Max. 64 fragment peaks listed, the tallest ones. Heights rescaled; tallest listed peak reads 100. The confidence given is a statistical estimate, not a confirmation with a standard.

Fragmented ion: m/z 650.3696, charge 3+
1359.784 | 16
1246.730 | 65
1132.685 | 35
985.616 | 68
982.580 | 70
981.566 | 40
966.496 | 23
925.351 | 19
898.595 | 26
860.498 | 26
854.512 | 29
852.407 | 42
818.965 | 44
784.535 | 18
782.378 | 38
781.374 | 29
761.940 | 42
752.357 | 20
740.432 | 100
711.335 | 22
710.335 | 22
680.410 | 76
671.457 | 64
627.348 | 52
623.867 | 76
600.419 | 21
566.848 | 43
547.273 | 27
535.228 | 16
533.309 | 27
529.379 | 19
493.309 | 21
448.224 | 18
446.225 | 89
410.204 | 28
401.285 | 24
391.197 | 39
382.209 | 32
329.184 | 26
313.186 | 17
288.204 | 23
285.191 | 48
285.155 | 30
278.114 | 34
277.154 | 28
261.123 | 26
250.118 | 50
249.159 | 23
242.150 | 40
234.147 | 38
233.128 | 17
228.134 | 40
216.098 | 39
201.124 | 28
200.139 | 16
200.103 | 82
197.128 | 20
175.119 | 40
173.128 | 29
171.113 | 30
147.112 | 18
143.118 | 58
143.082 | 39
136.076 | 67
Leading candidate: AAGLNYINFSNIAAKLLR (0.99)
Modified residues: none
Formula: C89H145N25O24
Theoretical neutral mass: 1948.0894 Da
Error: -1.3 ppm
Share of listed intensity explained: 57%
Bonds covered: 15 of 17
Taxon: Psylliodes chrysocephalus
Annotated peaks: 136.076 imm. Y, 143.082 b2, 143.118 int GL-CO, 171.113 int GL, 175.119 y1, 200.103 b3, 200.139 int AK, 228.134 int LN, 242.150 int AGL, 249.159 int YI-CO, 250.118 int NY-CO, 277.154 int YI, 278.114 int NY, 285.155 int GLN, 285.191 a4, 288.204 y2, 313.186 b4, 391.197 int LNY, 401.285 y3, 410.204 b5-NH3, 493.309 y9^2, 529.379 y4, 566.848 y10^2, 600.419 y5, 623.867 y11^2, 671.457 y6, 680.410 y12^2, 761.940 y13^2, 784.535 y7, 818.965 y14^2, 985.616 y9, 1132.685 y10, 1246.730 y11

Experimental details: The origin of the sample is Psylliodes chrysocephalus. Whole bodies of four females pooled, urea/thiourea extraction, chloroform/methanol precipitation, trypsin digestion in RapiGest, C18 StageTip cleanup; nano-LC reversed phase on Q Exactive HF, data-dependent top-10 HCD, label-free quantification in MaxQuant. The sample: material: whole body, adult females (pool of 4). The digest was prepared with trypsin. Precursor fragmentation: HCD.